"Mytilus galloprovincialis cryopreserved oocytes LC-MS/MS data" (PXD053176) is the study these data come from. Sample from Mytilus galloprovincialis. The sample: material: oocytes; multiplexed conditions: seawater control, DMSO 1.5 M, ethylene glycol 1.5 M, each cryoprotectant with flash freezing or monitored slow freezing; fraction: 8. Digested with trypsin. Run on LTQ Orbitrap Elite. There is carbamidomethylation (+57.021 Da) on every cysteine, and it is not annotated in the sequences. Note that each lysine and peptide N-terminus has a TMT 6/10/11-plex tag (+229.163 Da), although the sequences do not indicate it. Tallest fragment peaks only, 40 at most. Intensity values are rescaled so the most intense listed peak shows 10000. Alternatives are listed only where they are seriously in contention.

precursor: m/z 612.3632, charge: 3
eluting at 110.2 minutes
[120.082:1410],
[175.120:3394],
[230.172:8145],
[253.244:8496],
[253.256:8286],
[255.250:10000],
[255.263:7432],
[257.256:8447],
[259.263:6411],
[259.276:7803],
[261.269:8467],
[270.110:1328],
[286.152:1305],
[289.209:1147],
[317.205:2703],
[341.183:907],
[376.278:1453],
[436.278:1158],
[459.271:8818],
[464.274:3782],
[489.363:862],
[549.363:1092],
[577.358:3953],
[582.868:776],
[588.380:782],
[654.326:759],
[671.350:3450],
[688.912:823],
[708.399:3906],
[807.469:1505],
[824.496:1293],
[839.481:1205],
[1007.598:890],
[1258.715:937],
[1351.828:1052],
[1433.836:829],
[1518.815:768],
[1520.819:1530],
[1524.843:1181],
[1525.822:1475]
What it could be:
* SFIMVKPDGVQR, 99%
Mods: only the fixed ones; Chemical formula: C77[13C]8H141N19[15N]2O21S; Calculated monoisotopic mass: 1834.0541 Da; Precursor mass error: +7.5 ppm; Intensity explained: 40%; Bonds covered: 9 of 11; Species: Mytilus galloprovincialis
Annotation: 120.082 F immonium, 175.120 y1, 230.172 tag ion, 270.110 PDG internal, 286.152 y2-NH3, 289.209 a1, 317.205 b1, 436.278 a2, 459.271 y4, 464.274 b2, 549.363 a3, 577.358 b3, 582.868 b6++, 588.380 MVK internal, 654.326 y6-NH3, 671.350 y6, 688.912 b8++, 708.399 b4, 807.469 b5, 1258.715 y9, 1433.836 b9